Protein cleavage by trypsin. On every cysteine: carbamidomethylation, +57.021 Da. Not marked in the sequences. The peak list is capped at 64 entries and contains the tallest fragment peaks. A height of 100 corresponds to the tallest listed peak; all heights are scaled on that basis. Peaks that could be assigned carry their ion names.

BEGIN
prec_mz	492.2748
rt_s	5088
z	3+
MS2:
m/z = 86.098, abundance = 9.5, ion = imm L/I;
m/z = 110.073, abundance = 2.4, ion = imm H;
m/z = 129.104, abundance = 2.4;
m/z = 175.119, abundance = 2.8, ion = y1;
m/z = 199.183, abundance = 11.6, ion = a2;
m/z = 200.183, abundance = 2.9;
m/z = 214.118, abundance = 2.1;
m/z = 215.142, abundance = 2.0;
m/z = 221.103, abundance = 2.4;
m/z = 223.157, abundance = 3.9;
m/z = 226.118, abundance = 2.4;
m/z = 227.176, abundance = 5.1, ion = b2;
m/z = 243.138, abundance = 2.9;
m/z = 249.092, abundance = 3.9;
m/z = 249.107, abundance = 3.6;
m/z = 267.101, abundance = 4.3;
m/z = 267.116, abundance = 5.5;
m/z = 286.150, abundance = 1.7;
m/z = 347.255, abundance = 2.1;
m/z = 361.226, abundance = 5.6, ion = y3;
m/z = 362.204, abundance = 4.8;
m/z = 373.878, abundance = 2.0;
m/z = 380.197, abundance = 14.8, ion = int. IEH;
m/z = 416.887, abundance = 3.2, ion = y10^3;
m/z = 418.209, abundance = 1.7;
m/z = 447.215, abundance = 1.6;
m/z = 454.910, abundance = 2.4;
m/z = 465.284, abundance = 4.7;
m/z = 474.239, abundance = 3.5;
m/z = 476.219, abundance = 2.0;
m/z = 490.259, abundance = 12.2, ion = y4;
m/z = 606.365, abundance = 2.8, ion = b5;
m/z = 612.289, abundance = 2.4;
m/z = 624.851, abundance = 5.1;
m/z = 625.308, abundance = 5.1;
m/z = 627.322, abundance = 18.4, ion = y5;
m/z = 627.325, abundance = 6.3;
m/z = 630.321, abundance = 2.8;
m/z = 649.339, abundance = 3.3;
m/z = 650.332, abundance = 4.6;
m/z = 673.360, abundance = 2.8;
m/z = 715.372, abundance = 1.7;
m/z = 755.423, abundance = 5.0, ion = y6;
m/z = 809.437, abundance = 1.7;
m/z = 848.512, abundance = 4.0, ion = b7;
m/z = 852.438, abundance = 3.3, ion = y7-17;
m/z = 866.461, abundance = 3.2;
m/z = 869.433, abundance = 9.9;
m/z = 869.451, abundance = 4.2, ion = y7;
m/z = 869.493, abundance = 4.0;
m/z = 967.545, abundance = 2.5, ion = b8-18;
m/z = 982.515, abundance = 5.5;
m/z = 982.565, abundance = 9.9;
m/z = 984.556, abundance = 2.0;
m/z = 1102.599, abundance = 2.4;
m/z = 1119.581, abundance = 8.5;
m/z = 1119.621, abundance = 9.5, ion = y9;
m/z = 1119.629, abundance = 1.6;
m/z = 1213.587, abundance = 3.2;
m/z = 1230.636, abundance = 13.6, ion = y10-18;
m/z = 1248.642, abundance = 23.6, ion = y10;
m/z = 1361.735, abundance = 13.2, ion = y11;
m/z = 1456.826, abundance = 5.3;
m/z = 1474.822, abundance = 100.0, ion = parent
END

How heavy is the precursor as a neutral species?
The calculation (m/z − 1.00728) × 3 returns 1473.803 Da.

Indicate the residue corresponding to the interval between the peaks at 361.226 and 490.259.
The residue matching the gap of 129.033 is glutamate (E), residue mass 129.043.

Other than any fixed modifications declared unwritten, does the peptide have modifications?
Negative.

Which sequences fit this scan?
IIEHINKHESVR, 0.99